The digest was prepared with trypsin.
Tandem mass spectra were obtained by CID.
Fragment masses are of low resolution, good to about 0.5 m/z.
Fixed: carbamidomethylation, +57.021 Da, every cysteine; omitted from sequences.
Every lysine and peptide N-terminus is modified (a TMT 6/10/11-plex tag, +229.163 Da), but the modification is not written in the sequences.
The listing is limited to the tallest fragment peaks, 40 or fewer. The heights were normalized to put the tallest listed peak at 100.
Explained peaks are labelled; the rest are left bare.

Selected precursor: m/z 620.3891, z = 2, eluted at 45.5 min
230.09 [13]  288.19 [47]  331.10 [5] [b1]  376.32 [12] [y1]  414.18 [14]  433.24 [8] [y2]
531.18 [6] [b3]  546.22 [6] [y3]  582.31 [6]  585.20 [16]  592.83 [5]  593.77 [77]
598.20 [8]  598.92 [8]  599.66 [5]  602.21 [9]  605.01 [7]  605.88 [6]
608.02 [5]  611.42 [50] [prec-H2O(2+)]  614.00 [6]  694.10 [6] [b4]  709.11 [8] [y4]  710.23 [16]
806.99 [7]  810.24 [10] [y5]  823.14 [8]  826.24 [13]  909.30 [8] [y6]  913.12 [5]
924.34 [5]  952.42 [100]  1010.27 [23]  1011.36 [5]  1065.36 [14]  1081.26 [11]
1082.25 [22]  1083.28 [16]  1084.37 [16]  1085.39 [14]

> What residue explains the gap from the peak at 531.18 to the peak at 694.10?
The spacing comes out at 162.92. That corresponds to tyrosine (Y), residue mass 163.06.

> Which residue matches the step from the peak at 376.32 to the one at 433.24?
The difference is 56.92, which corresponds to glycine (G), residue mass 57.02.

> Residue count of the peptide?
7 amino acid residues.

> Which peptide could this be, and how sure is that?
TVTYLGK
Estimated probability: 99%
Could also be: -